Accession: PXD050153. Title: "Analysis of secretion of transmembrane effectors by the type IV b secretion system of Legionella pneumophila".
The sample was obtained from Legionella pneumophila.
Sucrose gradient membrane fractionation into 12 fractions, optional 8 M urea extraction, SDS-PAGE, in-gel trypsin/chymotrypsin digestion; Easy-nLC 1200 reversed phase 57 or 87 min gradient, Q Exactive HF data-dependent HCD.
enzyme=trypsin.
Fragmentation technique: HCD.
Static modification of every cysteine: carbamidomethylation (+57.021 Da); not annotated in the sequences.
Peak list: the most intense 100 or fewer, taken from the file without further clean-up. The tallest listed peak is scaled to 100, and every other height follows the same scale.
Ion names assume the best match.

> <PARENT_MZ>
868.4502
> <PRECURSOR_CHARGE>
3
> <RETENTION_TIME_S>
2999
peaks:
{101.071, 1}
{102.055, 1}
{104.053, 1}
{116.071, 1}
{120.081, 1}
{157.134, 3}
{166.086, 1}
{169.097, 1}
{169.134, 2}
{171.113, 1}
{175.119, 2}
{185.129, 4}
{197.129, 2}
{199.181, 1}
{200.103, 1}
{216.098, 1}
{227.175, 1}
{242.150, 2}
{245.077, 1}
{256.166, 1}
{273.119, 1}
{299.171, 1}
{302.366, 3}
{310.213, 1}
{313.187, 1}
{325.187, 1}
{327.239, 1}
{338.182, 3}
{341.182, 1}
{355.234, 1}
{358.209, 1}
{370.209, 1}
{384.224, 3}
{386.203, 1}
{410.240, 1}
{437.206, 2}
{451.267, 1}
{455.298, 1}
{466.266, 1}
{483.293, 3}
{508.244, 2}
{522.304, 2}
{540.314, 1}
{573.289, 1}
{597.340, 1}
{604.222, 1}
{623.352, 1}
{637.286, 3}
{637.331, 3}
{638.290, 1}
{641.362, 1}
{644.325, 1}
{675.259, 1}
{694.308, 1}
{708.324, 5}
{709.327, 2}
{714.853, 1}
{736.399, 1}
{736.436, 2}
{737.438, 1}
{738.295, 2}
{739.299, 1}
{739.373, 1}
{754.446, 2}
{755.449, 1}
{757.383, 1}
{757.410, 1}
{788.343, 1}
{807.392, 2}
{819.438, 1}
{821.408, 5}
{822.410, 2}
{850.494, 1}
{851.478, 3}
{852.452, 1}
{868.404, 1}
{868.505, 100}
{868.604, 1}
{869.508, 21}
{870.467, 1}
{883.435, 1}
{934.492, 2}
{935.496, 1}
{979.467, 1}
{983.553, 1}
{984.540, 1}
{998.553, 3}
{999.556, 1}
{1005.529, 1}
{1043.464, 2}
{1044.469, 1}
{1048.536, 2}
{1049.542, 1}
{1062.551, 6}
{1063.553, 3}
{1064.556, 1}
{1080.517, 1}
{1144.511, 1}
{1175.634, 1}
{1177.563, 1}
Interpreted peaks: [(101.071, "immonium Q"), (102.055, "immonium E"), (104.053, "immonium M"), (157.134, "a2"), (185.129, "b2"), (242.150, "int. AIG"), (256.166, "b3"), (273.119, "int. SAN"), (299.171, "int. AQV"), (313.187, "int. IAQ"), (355.234, "int. IGAI"), (384.224, "b4"), (386.203, "int. QVGT"), (437.206, "y3"), (455.298, "a5"), (466.266, "b5-NH3"), (483.293, "b5"), (508.244, "y4"), (522.304, "b6-H2O"), (540.314, "b6"), (573.289, "y5-CH4SO"), (623.352, "b7-H2O"), (637.286, "y5"), (638.290, "y5 isotope"), (641.362, "b7"), (644.325, "y6-CH4SO"), (708.324, "y6"), (709.327, "y6 isotope"), (736.436, "b8-H2O"), (737.438, "b8-H2O isotope"), (754.446, "b8"), (755.449, "b8 isotope"), (757.410, "y7-CH4SO"), (821.408, "y7"), (822.410, "y7 isotope"), (934.492, "y8"), (935.496, "y8 isotope"), (998.553, "y10-CH4SO"), (999.556, "y10-CH4SO isotope"), (1005.529, "y9"), (1062.551, "y10"), (1063.553, "y10 isotope"), (1064.556, "y10 2nd isotope"), (1175.634, "y11")]
Leading candidate: AIAQVGTISANSDEAIGAIIAEAM(ox)E(me)K
Assignment confidence: 0.90
Modifications: oxidation on M24 and methylation on E25; Chemical formula: C110H187N29O41S; Monoisotopic mass: 2602.3160 Da; Error: +4.9 ppm